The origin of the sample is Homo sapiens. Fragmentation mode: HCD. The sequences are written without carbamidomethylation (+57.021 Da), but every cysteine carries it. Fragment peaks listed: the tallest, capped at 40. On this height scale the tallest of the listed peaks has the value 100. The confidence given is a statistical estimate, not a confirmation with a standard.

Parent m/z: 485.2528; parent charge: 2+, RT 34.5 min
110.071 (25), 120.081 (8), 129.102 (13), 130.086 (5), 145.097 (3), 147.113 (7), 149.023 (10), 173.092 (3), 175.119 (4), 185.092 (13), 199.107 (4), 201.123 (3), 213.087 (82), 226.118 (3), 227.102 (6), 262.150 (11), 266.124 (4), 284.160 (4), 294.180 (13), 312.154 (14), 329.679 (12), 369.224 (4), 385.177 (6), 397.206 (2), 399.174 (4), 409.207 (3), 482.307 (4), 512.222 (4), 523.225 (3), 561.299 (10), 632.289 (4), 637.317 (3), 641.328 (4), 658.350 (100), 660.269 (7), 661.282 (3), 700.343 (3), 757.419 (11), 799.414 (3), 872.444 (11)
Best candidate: PDVPGIESR
Confidence in the match: 99%
Other contenders: none found
Modifications: none
Chemical formula: C41H68N12O15
Theoretical neutral mass: 968.4927 Da
Precursor error: -1.7 ppm
Matched intensity: 65%
Cleavages seen: 6 of 8
Protein match: Reticulon-1 (RTN1, Q16799)
Species: Homo sapiens
Order not fixed by the main ion series: G5-E7
Annotated peaks:
110.071 25 ?
120.081 8 ?
129.102 13 ?
130.086 5 ?
145.097 3 ?
147.113 7 ?
149.023 10 ?
173.092 3 ?
175.119 4 y1
185.092 13 a2
199.107 4 ?
201.123 3 ?
213.087 82 b2
226.118 3 ?
227.102 6 ?
262.150 11 y2
266.124 4 ?
284.160 4 a3
294.180 13 ?
312.154 14 b3
329.679 12 y6²⁺
369.224 4 ?
385.177 6 ?
397.206 2 internal PGIE
399.174 4 ?
409.207 3 b4
482.307 4 ?
512.222 4 ?
523.225 3 ?
561.299 10 y5
632.289 4 ?
637.317 3 ?
641.328 4 y6-NH3
658.350 100 y6
660.269 7 ?
661.282 3 ?
700.343 3 ?
757.419 11 y7
799.414 3 ?
872.444 11 y8